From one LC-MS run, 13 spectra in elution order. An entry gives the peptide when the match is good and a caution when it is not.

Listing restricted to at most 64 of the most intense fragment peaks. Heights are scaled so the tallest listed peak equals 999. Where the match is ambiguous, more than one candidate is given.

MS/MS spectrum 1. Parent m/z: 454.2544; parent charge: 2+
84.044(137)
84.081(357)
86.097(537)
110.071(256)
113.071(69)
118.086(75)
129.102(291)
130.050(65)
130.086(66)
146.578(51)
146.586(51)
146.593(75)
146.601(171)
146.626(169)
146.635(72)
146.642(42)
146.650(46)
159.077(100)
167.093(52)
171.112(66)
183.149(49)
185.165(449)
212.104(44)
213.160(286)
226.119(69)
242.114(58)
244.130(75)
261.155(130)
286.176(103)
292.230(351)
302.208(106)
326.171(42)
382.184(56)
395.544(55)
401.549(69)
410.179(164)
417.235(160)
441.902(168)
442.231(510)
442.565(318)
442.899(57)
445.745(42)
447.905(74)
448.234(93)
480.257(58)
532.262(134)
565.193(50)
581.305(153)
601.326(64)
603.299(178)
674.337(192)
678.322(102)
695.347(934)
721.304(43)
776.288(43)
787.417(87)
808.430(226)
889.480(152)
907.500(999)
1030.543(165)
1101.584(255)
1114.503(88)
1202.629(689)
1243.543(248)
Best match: VLNTGHPLG (confidence 0.98)
Error: +2.1 ppm; Backbone bonds with an ion: 5 of 8; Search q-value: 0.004; Source protein: Decreased expression in renal and prostate cancer protein (DERPC, P0CG12); Protein's organism: Homo sapiens
Peaks accounted for: immonium L/I at 86.097, immonium H at 110.071, y2-H2O at 171.112, a2 at 185.165, b2 at 213.160, y3 at 286.176, int NTGH at 410.179, prec-NH3^2 at 445.745, y5 at 480.257, y6 at 581.305, y7-NH3 at 678.322, y7 at 695.347, y8 at 808.430, prec at 907.500

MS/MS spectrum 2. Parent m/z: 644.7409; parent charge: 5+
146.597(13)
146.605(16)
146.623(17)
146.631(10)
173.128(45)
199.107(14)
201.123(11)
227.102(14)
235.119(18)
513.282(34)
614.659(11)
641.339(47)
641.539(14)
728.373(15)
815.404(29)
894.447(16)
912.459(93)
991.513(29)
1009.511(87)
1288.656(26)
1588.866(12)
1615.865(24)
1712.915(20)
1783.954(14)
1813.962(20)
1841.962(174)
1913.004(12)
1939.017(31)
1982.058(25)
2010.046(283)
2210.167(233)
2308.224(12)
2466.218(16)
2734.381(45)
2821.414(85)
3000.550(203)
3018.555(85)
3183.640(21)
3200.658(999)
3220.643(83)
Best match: unassigned

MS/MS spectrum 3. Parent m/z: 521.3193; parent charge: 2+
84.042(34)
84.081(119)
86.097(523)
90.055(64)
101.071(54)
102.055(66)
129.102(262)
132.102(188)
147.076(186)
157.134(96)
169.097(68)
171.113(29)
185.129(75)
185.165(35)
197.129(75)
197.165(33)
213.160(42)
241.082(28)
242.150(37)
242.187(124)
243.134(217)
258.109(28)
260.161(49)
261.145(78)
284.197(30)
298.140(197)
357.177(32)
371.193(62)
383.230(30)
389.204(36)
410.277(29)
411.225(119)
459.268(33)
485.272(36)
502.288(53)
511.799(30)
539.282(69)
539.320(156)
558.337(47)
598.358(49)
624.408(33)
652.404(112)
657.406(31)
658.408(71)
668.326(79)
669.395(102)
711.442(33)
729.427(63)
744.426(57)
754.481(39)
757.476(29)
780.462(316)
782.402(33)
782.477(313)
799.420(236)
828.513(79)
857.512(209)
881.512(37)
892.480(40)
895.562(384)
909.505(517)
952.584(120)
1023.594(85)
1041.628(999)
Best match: ALLKNELLGA (confidence 0.98)
Error: +1.0 ppm; Backbone bonds with an ion: 7 of 9; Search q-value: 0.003; Source protein: Fizzy-related protein homolog (FZR1, Q9UM11); Protein's organism: Homo sapiens
Peaks accounted for: immonium K-NH3 at 84.081, immonium L/I at 86.097, y1 at 90.055, immonium E at 102.055, y2 at 147.076, a2 at 157.134, b2 at 185.129, y3-H2O at 242.150, y3 at 260.161, int LLG at 284.197, int NEL at 357.177, b7-NH3^2 at 383.230, int LKNE at 485.272, y5 at 502.288, b6 at 669.395, y7 at 744.426, a7 at 754.481, b7 at 782.477, y8 at 857.512, b8 at 895.562, b9 at 952.584, prec at 1041.628
Apparently also in the isolation window: KLPAELQEL [z=2] - y1 at 132.102, b2 at 242.187, y2 at 261.145, y3 at 389.204, b4 at 410.277, b5 at 539.320, b6 at 652.404, b7 at 780.462, y7 at 799.420, b8 at 909.505

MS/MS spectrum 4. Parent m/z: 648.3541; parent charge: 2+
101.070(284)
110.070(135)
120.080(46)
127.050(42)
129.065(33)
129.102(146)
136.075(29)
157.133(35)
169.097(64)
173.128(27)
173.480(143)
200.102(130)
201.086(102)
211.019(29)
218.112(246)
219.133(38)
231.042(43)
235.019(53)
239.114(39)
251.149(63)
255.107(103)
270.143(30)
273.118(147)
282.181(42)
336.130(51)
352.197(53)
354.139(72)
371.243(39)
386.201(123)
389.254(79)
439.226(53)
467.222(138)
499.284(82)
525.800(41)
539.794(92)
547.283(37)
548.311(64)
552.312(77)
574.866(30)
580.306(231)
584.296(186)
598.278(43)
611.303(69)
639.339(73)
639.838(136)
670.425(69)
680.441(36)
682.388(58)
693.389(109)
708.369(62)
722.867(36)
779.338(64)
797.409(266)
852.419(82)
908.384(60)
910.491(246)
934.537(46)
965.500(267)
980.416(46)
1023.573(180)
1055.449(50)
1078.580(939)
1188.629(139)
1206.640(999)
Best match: GSQLIDTHLLQA (confidence 0.99)
Error: +4.3 ppm; Backbone bonds with an ion: 8 of 11; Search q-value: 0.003; Source protein: Protein PRRC2C (PRRC2C, Q9Y520); Protein's organism: Homo sapiens
Peaks accounted for: immonium Q at 101.070, immonium H at 110.070, b2-H2O at 127.050, y2-H2O at 200.102, y2-NH3 at 201.086, y2 at 218.112, int TH at 239.114, int HL at 251.149, b3-H2O at 255.107, b3 at 273.118, int DTH-H2O at 336.130, int THL at 352.197, int DTH at 354.139, b4 at 386.201, int IDTH at 467.222, b5 at 499.284, b10^2 at 539.794, prec-H2O^2 at 639.339, prec-NH3^2 at 639.838, y6 at 682.388, y7 at 797.409, b8 at 852.419, y8 at 910.491, b9 at 965.500, y9 at 1023.573, b10 at 1078.580, b11-H2O at 1188.629, b11 at 1206.640

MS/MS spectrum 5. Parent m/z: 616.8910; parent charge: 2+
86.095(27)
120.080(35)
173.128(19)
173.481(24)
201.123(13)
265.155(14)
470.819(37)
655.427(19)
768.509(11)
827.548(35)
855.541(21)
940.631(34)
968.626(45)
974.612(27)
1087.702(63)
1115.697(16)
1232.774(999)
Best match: SLIRGKSLLFV (confidence 0.90)
Error: +1.8 ppm; Backbone bonds with an ion: 5 of 10; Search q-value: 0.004; Source protein: Probable ATP-dependent RNA helicase DDX56 (DDX56, Q9NY93); Protein's organism: Homo sapiens
Peaks accounted for: immonium L/I at 86.095, immonium F at 120.080, a2 at 173.128, b2 at 201.123, y2 at 265.155, b6 at 655.427, a8 at 827.548, b8 at 855.541, a9 at 940.631, b9 at 968.626, a10 at 1087.702, b10 at 1115.697, prec at 1232.774

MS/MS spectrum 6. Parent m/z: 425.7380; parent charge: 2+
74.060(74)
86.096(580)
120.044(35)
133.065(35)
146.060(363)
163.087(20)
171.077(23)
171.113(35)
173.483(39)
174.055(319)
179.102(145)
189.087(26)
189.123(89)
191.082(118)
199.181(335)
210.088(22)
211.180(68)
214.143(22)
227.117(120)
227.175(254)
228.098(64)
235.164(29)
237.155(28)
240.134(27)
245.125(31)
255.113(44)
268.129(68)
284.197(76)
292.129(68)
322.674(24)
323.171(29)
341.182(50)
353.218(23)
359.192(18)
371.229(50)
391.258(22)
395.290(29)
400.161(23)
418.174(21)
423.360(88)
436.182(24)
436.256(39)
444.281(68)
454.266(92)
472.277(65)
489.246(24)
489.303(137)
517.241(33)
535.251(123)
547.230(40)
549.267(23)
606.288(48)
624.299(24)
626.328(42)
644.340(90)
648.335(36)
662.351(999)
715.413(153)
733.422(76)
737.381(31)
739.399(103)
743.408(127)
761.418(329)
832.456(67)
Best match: no peptide assigned

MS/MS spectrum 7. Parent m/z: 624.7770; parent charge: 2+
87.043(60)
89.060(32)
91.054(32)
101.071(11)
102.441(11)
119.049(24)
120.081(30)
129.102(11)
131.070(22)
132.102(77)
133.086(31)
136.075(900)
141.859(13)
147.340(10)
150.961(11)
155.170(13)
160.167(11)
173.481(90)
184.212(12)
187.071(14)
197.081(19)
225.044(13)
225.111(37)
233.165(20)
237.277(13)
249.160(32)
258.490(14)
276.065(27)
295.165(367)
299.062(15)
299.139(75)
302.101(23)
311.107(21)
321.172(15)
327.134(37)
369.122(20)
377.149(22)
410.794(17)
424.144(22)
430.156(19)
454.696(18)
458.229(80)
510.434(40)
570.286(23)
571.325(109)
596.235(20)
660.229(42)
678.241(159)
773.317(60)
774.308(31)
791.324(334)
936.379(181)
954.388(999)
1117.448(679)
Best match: M(ox)TQDGEIYYI (confidence 0.95)
Error: +1.2 ppm; Backbone bonds with an ion: 5 of 9; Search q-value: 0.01; Source protein: Transcriptional coactivator YAP1 (YAP1, P46937); Protein's organism: Homo sapiens
Peaks accounted for: immonium Q at 101.071, y1 at 132.102, immonium Y at 136.075, int GE at 187.071, y2 at 295.165, int YY-CO at 299.139, int DGE at 302.101, int YY at 327.134, b3 at 377.149, int QDGE at 430.156, y3 at 458.229, b6-H2O at 660.229, b6 at 678.241, b7-H2O at 773.317, b7 at 791.324, b8-H2O at 936.379, b8 at 954.388, b9 at 1117.448

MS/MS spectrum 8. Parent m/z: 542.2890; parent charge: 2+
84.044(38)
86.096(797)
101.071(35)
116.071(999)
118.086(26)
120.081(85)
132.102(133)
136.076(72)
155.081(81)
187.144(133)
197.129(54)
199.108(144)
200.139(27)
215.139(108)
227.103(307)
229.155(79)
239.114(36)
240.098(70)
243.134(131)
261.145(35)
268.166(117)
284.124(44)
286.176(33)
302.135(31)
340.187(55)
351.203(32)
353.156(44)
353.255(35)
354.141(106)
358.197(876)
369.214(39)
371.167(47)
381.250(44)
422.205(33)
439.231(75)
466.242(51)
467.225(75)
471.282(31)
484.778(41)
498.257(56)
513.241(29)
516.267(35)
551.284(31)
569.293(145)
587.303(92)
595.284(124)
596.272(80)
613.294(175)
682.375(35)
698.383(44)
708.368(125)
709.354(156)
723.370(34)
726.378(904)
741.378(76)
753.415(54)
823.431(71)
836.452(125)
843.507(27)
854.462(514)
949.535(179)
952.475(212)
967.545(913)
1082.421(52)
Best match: QQNIEIPEI (confidence 0.95)
Error: +2.5 ppm; Backbone bonds with an ion: 5 of 8; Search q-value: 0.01; Source protein: Cytoplasmic dynein 1 heavy chain 1 (DYNC1H1, Q14204); Protein's organism: Homo sapiens
Peaks accounted for: immonium E-H2O at 84.044, immonium L/I at 86.096, a1 at 101.071, y1 at 132.102, int PE-CO at 199.108, int PE at 227.103, b2-H2O at 239.114, b2-NH3 at 240.098, y2-H2O at 243.134, y2 at 261.145, y3-H2O at 340.187, b3-H2O at 353.156, b3-NH3 at 354.141, y3 at 358.197, b3 at 371.167, b4-H2O at 466.242, b4-NH3 at 467.225, y4 at 471.282, b5-H2O at 595.284, b5-NH3 at 596.272, b5 at 613.294, a6 at 698.383, b6-H2O at 708.368, b6-NH3 at 709.354, b6 at 726.378, b7 at 823.431, b8 at 952.475

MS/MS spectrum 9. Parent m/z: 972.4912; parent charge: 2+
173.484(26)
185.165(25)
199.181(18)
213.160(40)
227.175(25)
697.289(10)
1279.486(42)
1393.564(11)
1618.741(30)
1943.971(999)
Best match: no reliable match

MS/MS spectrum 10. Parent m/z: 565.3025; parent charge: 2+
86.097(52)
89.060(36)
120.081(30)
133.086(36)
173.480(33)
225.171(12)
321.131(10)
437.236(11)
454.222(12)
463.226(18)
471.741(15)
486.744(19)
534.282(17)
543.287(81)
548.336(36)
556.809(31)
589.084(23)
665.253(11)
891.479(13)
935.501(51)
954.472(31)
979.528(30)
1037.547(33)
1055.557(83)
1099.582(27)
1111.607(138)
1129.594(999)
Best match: no confident match

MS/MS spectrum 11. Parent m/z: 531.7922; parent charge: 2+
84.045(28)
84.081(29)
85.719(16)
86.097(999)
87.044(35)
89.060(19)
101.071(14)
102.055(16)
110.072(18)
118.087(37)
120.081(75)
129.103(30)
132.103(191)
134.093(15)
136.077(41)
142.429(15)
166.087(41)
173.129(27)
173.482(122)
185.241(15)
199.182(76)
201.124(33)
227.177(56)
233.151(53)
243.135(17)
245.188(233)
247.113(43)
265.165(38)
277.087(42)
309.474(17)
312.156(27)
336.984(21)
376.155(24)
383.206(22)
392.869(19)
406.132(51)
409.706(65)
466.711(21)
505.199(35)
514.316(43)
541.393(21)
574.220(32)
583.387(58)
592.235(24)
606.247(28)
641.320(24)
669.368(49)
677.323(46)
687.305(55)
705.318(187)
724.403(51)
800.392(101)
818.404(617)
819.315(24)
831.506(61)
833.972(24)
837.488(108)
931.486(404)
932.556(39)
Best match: no peptide assigned

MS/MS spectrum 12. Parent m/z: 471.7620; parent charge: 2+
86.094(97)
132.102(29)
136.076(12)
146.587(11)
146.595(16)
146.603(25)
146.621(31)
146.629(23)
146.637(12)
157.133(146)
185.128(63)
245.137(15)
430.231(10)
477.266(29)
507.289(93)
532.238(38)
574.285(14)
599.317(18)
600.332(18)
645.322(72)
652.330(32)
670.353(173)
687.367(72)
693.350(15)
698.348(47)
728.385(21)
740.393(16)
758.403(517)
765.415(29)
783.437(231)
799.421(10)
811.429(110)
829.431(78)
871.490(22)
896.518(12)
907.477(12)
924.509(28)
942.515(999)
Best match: LAAVETPEI (confidence 0.30) / something unlisted (confidence 0.70)
Peaks accounted for: immonium L/I at 86.094, y1 at 132.102, a2 at 157.133, b2 at 185.128, y6 at 687.367, y7-H2O at 740.393, y7 at 758.403, b8 at 811.429, y8 at 829.431, prec at 942.515

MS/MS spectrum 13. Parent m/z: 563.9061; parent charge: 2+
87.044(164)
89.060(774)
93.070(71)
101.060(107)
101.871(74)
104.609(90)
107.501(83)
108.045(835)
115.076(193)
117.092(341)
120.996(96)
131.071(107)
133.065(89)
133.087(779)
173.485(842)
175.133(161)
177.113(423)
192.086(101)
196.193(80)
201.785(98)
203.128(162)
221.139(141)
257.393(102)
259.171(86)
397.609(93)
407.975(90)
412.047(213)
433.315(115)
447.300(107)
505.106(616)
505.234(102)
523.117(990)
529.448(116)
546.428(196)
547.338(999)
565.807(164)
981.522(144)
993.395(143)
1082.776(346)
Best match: none found

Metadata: The sample is from Homo sapiens. Protease: none. The spectra were recorded on Orbitrap Fusion.